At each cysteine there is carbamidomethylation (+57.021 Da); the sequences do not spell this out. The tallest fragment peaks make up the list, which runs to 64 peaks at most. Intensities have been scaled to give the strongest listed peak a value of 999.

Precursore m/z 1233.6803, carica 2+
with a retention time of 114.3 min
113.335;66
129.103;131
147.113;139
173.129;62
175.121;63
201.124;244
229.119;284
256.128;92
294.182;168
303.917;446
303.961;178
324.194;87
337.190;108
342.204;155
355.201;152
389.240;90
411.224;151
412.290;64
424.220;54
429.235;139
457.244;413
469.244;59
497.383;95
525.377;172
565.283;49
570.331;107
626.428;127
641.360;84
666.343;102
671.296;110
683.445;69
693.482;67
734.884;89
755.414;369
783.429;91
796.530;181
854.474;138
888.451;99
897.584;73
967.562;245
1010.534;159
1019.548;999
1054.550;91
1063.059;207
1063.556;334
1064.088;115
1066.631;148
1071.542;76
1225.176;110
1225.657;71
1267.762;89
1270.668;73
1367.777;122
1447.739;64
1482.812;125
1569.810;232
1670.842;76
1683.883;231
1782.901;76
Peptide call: KVALITGITGQDGSYLAEFLLEK
Confidence in the match: 90%
Modifications: none
Chemical formula: C113H184N26O35
Theoretical neutral mass: 2465.3417 Da
Precursor error: +1.7 ppm
Explained intensity: 17%
Bond coverage: 8 of 22
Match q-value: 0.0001
Residues the ladder does not order: K1-L4, G10-L20, L21-E22
Marked peaks: 1569.810 = y14, 796.530 = b8, 525.377 = b5, 147.113 = y1, 129.103 = y1-H2O, 626.428 = b6, 1225.176 = parent-NH3(2+), 497.383 = a5, 389.240 = y3, 1670.842 = y15, 897.584 = b9, 683.445 = b7, 412.290 = b4

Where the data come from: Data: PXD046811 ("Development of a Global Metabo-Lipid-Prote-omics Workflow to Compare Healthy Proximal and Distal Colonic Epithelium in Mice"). The analysed material came from Mus musculus. Conditions of this sample: genotype: wild type; health: healthy. Cleaved with trypsin. Spectra from Q Exactive HF-X, fragmentation method HCD.